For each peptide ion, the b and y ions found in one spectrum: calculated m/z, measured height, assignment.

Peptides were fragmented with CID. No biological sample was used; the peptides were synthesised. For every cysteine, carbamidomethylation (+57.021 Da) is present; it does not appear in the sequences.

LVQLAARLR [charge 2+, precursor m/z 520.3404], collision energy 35
-----
  (175.119, 42) "y1"
  (213.160, 29) "b2"
  (258.174, 3) "y4^2+"
  (288.203, 22) "y2"
  (293.693, 7) "y5^2+"
  (341.218, 67) "b3"
  (350.235, 14) "y6^2+"
  (376.742, 4) "b7^2+"
  (414.264, 100) "y7^2+"
  (433.285, 7) "b8^2+"
  (444.304, 16) "y3"
  (454.302, 29) "b4"
  (463.798, 67) "y8^2+"
  (515.341, 15) "y4"
  (525.340, 5) "b5"
  (586.378, 57) "y5"
  (596.377, 16) "b6"
  (699.462, 39) "y6"
  (752.478, 49) "b7"
  (827.521, 29) "y7"
  (865.562, 67) "b8"
  (926.589, 2) "y8"
-----

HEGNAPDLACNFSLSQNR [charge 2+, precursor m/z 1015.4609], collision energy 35
-----
  (289.162, 1) "y2"
  (324.130, 1) "b3"
  (417.220, 3) "y3"
  (438.173, 8) "b4"
  (453.209, 1) "b9^2+"
  (504.252, 20) "y4"
  (509.210, 34) "b5"
  (563.259, 1) "y9^2+"
  (590.246, 1) "b11^2+"
  (606.263, 1) "b6"
  (617.337, 9) "y5"
  (655.320, 1) "y11^2+"
  (704.369, 23) "y6"
  (707.296, 1) "b13^2+"
  (721.290, 32) "b7"
  (761.359, 17) "y13^2+"
  (763.838, 1) "b14^2+"
  (796.878, 3) "y14^2+"
  (807.354, 1) "b15^2+"
  (834.374, 14) "b8"
  (851.437, 12) "y7"
  (853.899, 1) "y15^2+"
  (871.384, 1) "b16^2+"
  (905.411, 16) "b9"
  (928.405, 1) "b17^2+"
  (946.931, 12) "y17^2+"
  (965.480, 13) "y8"
  (1065.442, 6) "b10"
  (1125.511, 32) "y9"
  (1179.485, 8) "b11"
  (1196.548, 37) "y10"
  (1309.632, 62) "y11"
  (1326.553, 9) "b12"
  (1413.585, 4) "b13"
  (1424.659, 5) "y12"
  (1521.711, 100) "y13"
  (1526.669, 10) "b14"
  (1592.749, 15) "y14"
  (1613.701, 3) "b15"
  (1706.792, 7) "y15"
  (1741.760, 2) "b16"
  (1763.813, 39) "y16"
  (1855.803, 3) "b17"
  (1892.856, 3) "y17"
-----

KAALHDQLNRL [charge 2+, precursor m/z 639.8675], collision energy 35
-----
  (200.139, 2) "b2"
  (261.163, 1) "b5^2+"
  (271.176, 5) "b3"
  (288.203, 5) "y2"
  (322.198, 5) "y5^2+"
  (382.706, 1) "b7^2+"
  (384.261, 21) "b4"
  (402.246, 13) "y3"
  (439.248, 3) "b8^2+"
  (448.241, 29) "y7^2+"
  (496.270, 3) "b9^2+"
  (504.783, 13) "y8^2+"
  (515.330, 12) "y4"
  (521.319, 32) "b5"
  (540.301, 42) "y9^2+"
  (574.320, 49) "b10^2+"
  (575.820, 82) "y10^2+"
  (643.389, 10) "y5"
  (758.416, 56) "y6"
  (764.405, 8) "b7"
  (877.489, 8) "b8"
  (895.474, 100) "y7"
  (991.532, 6) "b9"
  (1008.559, 28) "y8"
  (1079.596, 21) "y9"
  (1147.633, 1) "b10"
  (1150.633, 10) "y10"
-----

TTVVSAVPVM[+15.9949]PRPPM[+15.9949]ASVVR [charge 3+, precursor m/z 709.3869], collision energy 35
-----
  (203.103, 1) "b2"
  (230.648, 1) "y4^2+"
  (266.166, 1) "y5^2+"
  (274.187, 1) "y2"
  (302.171, 2) "b3"
  (373.256, 1) "y3"
  (388.210, 1) "y7^2+"
  (401.239, 5) "b4"
  (460.288, 3) "y4"
  (488.271, 3) "b5"
  (514.787, 1) "y9^2+"
  (531.325, 2) "y5"
  (559.309, 16) "b6"
  (563.313, 6) "y10^2+"
  (627.847, 2) "b12^2+"
  (636.831, 4) "y11^2+"
  (658.377, 16) "b7"
  (676.374, 2) "b13^2+"
  (678.360, 6) "y6"
  (686.365, 5) "y12^2+"
  (724.900, 1) "b14^2+"
  (734.892, 100) "y13^2+"
  (755.430, 1) "b8"
  (775.413, 1) "y7"
  (784.426, 38) "y14^2+"
  (798.418, 1) "b15^2+"
  (819.945, 22) "y15^2+"
  (854.498, 2) "b9"
  (863.461, 46) "y16^2+"
  (872.466, 1) "y8"
  (912.995, 26) "y17^2+"
  (962.529, 9) "y18^2+"
  (976.521, 1) "b19^2+"
  (1001.534, 1) "b10"
  (1028.567, 1) "y9"
  (1098.586, 1) "b11"
  (1125.620, 1) "y10"
  (1254.688, 1) "b12"
  (1272.655, 1) "y11"
-----

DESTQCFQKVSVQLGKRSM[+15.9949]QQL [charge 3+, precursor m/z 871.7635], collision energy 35
-----
  (245.077, 2) "b2"
  (260.160, 1) "y2"
  (332.109, 3) "b3"
  (388.219, 2) "y3"
  (433.157, 3) "b4"
  (453.745, 3) "y7^2+"
  (482.256, 5) "y8^2+"
  (535.254, 3) "y4"
  (538.798, 7) "y9^2+"
  (561.215, 6) "b5"
  (562.737, 8) "b9^2+"
  (602.827, 4) "y10^2+"
  (612.272, 5) "b10^2+"
  (622.286, 3) "y5"
  (652.361, 9) "y11^2+"
  (655.788, 8) "b11^2+"
  (695.877, 27) "y12^2+"
  (705.322, 7) "b12^2+"
  (721.246, 8) "b6"
  (745.411, 21) "y13^2+"
  (769.351, 88) "b13^2+"
  (778.388, 30) "y6"
  (809.459, 25) "y14^2+"
  (825.893, 17) "b14^2+"
  (854.404, 36) "b15^2+"
  (906.483, 11) "y7"
  (918.451, 2) "b16^2+"
  (947.022, 36) "y16^2+"
  (963.504, 49) "y8"
  (996.373, 43) "b8"
  (996.502, 43) "b17^2+"
  (1027.038, 100) "y17^2+"
  (1040.018, 4) "b18^2+"
  (1076.588, 22) "y9"
  (1091.067, 42) "y18^2+"
  (1113.536, 13) "b19^2+"
  (1124.468, 8) "b9"
  (1141.591, 28) "y19^2+"
  (1177.565, 21) "b20^2+"
  (1185.107, 36) "y20^2+"
  (1204.647, 12) "y10"
  (1223.536, 16) "b10"
  (1241.594, 2) "b21^2+"
  (1249.628, 1) "y21^2+"
  (1303.715, 3) "y11"
  (1310.568, 6) "b11"
  (1390.747, 6) "y12"
  (1409.637, 6) "b12"
  (1489.816, 1) "y13"
  (1537.695, 2) "b13"
  (1617.911, 1) "y14"
  (1650.779, 1) "b14"
  (1707.801, 1) "b15"
-----

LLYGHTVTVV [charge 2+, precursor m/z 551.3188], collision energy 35
-----
  (217.155, 21) "y2"
  (227.175, 17) "b2"
  (318.202, 12) "y3"
  (328.192, 1) "y6^2+"
  (390.239, 4) "b3"
  (417.271, 3) "y4"
  (438.235, 21) "y8^2+"
  (443.245, 9) "b8^2+"
  (447.260, 1) "b4"
  (492.779, 100) "b9^2+"
  (518.318, 9) "y5"
  (584.319, 4) "b5"
  (655.377, 1) "y6"
  (685.367, 3) "b6"
  (712.399, 8) "y7"
  (784.435, 29) "b7"
  (875.462, 65) "y8"
  (885.483, 65) "b8"
  (984.551, 31) "b9"
  (988.546, 2) "y9"
-----

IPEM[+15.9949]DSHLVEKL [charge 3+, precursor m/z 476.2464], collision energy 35
-----
  (195.123, 1) "y3^2+"
  (211.144, 1) "b2"
  (260.197, 2) "y2"
  (301.200, 1) "y5^2+"
  (340.187, 1) "b3"
  (369.729, 2) "y6^2+"
  (389.239, 2) "y3"
  (413.245, 44) "y7^2+"
  (413.674, 44) "b7^2+"
  (470.216, 2) "b8^2+"
  (470.759, 1) "y8^2+"
  (487.222, 1) "b4"
  (488.308, 5) "y4"
  (519.750, 2) "b9^2+"
  (544.276, 3) "y9^2+"
  (584.271, 6) "b10^2+"
  (601.392, 11) "y5"
  (602.249, 16) "b5"
  (608.798, 9) "y10^2+"
  (648.319, 8) "b11^2+"
  (657.324, 100) "y11^2+"
  (689.281, 1) "b6"
  (738.451, 1) "y6"
  (825.483, 1) "y7"
  (826.340, 3) "b7"
  (939.424, 1) "b8"
  (940.510, 1) "y8"
  (1038.492, 1) "b9"
  (1087.545, 1) "y9"
  (1167.535, 1) "b10"
-----

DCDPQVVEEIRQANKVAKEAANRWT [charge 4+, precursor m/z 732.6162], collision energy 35
-----
  (276.065, 43) "b2"
  (306.145, 1) "y2"
  (324.167, 1) "y5^2+"
  (325.838, 1) "y8^3+"
  (391.092, 63) "b3"
  (424.206, 2) "y7^2+"
  (425.239, 1) "y11^3+"
  (462.246, 3) "y3"
  (463.253, 1) "y12^3+"
  (486.932, 1) "y13^3+"
  (488.145, 4) "b4"
  (488.254, 4) "y8^2+"
  (523.773, 3) "y9^2+"
  (573.307, 5) "y10^2+"
  (576.289, 8) "y4"
  (581.652, 5) "y15^3+"
  (616.203, 6) "b5"
  (619.346, 33) "y16^3+"
  (637.354, 6) "y11^2+"
  (647.326, 11) "y5"
  (651.655, 2) "b17^3+"
  (662.361, 24) "y17^3+"
  (671.309, 3) "b11^2+"
  (694.353, 15) "b18^3+"
  (694.376, 15) "y12^2+"
  (715.272, 33) "b6"
  (718.363, 14) "y6"
  (737.367, 2) "b19^3+"
  (738.398, 58) "y19^3+"
  (761.046, 4) "b20^3+"
  (770.857, 2) "b13^2+"
  (784.725, 5) "b21^3+"
  (814.340, 80) "b7"
  (822.740, 1) "b22^3+"
  (827.878, 2) "b14^2+"
  (871.974, 3) "y15^2+"
  (874.773, 5) "b23^3+"
  (928.516, 2) "y16^2+"
  (936.800, 8) "b24^3+"
  (941.460, 100) "b16^2+"
  (943.383, 7) "b8"
  (975.501, 7) "y8"
  (993.037, 2) "y17^2+"
  (1041.026, 3) "b18^2+"
  (1046.538, 9) "y9"
  (1057.559, 2) "y18^2+"
  (1072.425, 2) "b9"
  (1105.547, 1) "b19^2+"
  (1107.093, 4) "y19^2+"
  (1145.606, 2) "y10"
  (1156.627, 3) "y20^2+"
  (1176.584, 1) "b21^2+"
  (1185.509, 1) "b10"
  (1220.656, 1) "y21^2+"
  (1233.606, 1) "b22^2+"
  (1269.183, 1) "y22^2+"
  (1273.701, 1) "y11"
  (1311.656, 1) "b23^2+"
  (1341.610, 1) "b11"
  (1387.744, 1) "y12"
-----

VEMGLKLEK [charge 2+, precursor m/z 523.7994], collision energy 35
-----
  (147.113, 1) "y1"
  (229.118, 35) "b2"
  (259.171, 1) "y4^2+"
  (276.155, 2) "y2"
  (344.224, 2) "y6^2+"
  (360.159, 2) "b3"
  (386.225, 1) "b7^2+"
  (389.239, 8) "y3"
  (409.744, 92) "y7^2+"
  (417.180, 2) "b4"
  (450.747, 1) "b8^2+"
  (474.265, 33) "y8^2+"
  (517.334, 9) "y4"
  (530.264, 2) "b5"
  (630.419, 6) "y5"
  (658.359, 3) "b6"
  (687.440, 42) "y6"
  (771.443, 6) "b7"
  (818.480, 100) "y7"
  (900.486, 18) "b8"
  (947.523, 7) "y8"
-----

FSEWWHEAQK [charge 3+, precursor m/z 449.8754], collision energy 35
-----
  (138.089, 1) "y2^2+"
  (147.113, 1) "y1"
  (235.108, 16) "b2"
  (238.129, 1) "y4^2+"
  (275.171, 1) "y2"
  (306.659, 3) "y5^2+"
  (346.208, 6) "y3"
  (364.150, 2) "b3"
  (399.698, 8) "y6^2+"
  (437.188, 2) "b6^2+"
  (475.251, 6) "y4"
  (492.738, 26) "y7^2+"
  (501.709, 1) "b7^2+"
  (537.227, 1) "b8^2+"
  (550.230, 1) "b4"
  (557.259, 64) "y8^2+"
  (600.775, 100) "y9^2+"
  (601.257, 70) "b9^2+"
  (612.310, 6) "y5"
  (736.309, 1) "b5"
  (798.389, 3) "y6"
  (873.368, 1) "b6"
  (984.469, 1) "y7"
  (1073.448, 1) "b8"
-----